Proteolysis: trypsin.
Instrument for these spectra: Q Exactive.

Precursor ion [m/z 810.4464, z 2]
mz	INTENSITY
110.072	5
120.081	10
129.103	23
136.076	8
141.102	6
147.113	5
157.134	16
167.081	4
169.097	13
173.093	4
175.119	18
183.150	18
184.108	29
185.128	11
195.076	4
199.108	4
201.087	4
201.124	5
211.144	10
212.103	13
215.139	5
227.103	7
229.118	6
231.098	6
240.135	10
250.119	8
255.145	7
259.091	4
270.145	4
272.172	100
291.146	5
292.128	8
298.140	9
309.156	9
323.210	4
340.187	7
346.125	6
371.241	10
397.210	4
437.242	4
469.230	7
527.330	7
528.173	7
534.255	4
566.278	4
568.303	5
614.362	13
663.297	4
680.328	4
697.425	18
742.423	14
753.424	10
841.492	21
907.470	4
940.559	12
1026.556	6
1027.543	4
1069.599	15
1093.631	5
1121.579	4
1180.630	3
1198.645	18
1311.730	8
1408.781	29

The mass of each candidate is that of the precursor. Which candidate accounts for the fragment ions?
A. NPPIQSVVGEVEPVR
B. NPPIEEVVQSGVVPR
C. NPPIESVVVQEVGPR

B, NPPIEEVVQSGVVPR. b and y ion matches: 8 for A, 16 for B and 9 for C.

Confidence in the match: very likely, 90%
Annotation: 175.12 -> y1, 272.17 -> y2, 371.24 -> y3, 527.33 -> y5, 614.36 -> y6, 742.42 -> y7, 841.49 -> y8, 940.56 -> y9, 1069.60 -> y10, 1198.65 -> y11, 1311.73 -> y12, 1408.78 -> y13, 753.42 -> y14^2, 212.10 -> b2, 309.16 -> b3, 680.33 -> b6, 255.15 -> y2-NH3, 1180.63 -> y11-H2O, 195.08 -> b2-NH3, 291.15 -> b3-H2O, 292.13 -> b3-NH3, 534.26 -> b5-NH3, 663.30 -> b6-NH3, 184.11 -> a2, 183.15 -> int PI-CO, 201.12 -> int EV-CO, 211.14 -> int PI, 229.12 -> int EV, 231.10 -> int EE-CO, 259.09 -> int EE, 340.19 -> int PIE, 437.24 -> int PPIE, 469.23 -> int PIEE, 568.30 -> int PIEEV